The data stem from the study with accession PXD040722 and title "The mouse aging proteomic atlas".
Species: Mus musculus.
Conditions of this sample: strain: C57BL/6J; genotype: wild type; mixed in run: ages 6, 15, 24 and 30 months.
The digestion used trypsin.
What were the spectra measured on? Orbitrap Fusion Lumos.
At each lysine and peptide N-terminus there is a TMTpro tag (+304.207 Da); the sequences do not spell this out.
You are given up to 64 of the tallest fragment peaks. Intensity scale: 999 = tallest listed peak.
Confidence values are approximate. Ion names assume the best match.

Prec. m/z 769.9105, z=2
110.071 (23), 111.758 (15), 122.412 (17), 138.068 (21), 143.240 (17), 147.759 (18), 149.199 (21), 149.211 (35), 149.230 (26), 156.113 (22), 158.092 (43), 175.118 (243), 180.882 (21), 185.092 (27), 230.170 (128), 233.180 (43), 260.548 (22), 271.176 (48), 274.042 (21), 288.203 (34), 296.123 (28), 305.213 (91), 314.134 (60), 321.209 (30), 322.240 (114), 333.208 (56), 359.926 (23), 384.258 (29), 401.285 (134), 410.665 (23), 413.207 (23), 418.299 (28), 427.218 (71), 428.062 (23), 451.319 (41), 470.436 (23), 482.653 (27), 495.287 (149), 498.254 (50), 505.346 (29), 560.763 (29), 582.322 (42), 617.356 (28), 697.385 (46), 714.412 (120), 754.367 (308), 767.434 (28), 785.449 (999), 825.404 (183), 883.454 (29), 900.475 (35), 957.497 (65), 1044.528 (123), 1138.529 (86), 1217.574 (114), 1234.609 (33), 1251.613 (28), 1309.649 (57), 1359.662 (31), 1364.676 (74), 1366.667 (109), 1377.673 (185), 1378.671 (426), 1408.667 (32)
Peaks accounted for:
175.12	y1
288.20	y2
401.29	y3
617.36	y5
714.41	y6
785.45	y7
900.48	y8
957.50	y9
1044.53	y10
495.29	b1
582.32	b2
754.37	b4
825.40	b5
1138.53	b8
1251.61	b9
158.09	y1-NH3
271.18	y2-NH3
384.26	y3-NH3
697.39	y6-NH3
767.43	y7-H2O
883.45	y8-NH3
185.09	internal-PS
296.12	internal-PSE-H2O
314.13	internal-PSE
427.22	internal-PSEL
305.21	whole tag
Sequences that fit:
- W[+3.9949]SGDAPSELLR 90%
Formula: C61[13C]7H108N16[15N]2O22 | Monoisotopic mass: 1537.8061 Da | Precursor mass error: +0.2 ppm | Bond coverage: 9 of 10 | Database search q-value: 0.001 | Precursor neutral mass: 1537.806 Da